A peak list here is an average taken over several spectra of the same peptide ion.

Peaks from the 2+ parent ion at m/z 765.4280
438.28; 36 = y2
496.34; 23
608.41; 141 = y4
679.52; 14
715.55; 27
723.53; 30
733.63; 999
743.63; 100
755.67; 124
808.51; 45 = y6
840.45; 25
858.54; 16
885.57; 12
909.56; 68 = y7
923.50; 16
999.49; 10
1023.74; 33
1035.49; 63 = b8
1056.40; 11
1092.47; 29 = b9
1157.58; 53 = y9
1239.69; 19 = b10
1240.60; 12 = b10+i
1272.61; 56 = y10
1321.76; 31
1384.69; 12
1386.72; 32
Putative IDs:
1. (itraq4)-IDM(ox)TTTVLGFK(itraq4) (near certain)
Elemental formula: C63[13C]6H116N14[15N]2O20S
Cleavages seen: 8 of 10
Taxon: Arabidopsis thaliana
Order not shown by the fragments: M3-T4, T6-V7

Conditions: The biological source of the sample is Arabidopsis thaliana. Peptides were fragmented with CID. The fragment scans are low resolution (about ±0.5 m/z).